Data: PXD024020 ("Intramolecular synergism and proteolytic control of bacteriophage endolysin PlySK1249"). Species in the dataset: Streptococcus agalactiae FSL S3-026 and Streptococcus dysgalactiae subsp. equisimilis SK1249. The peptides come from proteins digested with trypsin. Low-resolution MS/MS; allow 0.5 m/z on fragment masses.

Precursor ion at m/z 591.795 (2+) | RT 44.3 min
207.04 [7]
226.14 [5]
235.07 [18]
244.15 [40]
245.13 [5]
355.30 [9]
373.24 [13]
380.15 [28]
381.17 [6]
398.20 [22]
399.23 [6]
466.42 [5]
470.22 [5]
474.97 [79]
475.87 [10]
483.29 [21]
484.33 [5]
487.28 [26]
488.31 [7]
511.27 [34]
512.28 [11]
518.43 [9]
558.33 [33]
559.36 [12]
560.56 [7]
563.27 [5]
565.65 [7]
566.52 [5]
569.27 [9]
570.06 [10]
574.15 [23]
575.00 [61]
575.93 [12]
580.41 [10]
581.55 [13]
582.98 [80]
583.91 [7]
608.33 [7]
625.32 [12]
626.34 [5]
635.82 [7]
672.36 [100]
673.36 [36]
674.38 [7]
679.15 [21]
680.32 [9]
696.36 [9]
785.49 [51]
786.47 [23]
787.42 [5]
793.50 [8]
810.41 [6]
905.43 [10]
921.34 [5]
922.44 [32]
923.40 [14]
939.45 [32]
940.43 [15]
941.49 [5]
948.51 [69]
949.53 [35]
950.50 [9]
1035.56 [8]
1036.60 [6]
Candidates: {"FSYLNANEPK": "secure, 99%"}
Elemental formula: C54H79N13O17
Share of listed intensity explained: 76%
Backbone bonds with an ion: 8 of 9
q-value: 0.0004
Precursor neutral mass: 1181.575 Da
Order taken from the database: P9-K10
Explained peaks: a2 at 207.04, y2-H2O at 226.14, b2 at 235.07, y2 at 244.15, y3-H2O at 355.30, y3 at 373.24, b3-H2O at 380.15, b3 at 398.20, b3 iso1 at 399.23, y4-NH3 at 470.22, y8(2+) at 474.97, a4 at 483.29, y4 at 487.28, y4 iso1 at 488.31, b4 at 511.27, b4 iso1 at 512.28, y9(2+) at 518.43, y5 at 558.33, y5 iso1 at 559.36, precursor-H2O(2+) at 582.98, b5-NH3 at 608.33, b5 at 625.32, b5 iso1 at 626.34, y6 at 672.36, y6 iso1 at 673.36, b6 at 696.36, y7 at 785.49, y7 iso1 at 786.47, b7-NH3 at 793.50, b7 at 810.41, b8-NH3 at 922.44, b8-NH3 iso1 at 923.40, b8 at 939.45, b8 iso1 at 940.43, y8 at 948.51, y8 iso1 at 949.53, y9 at 1035.56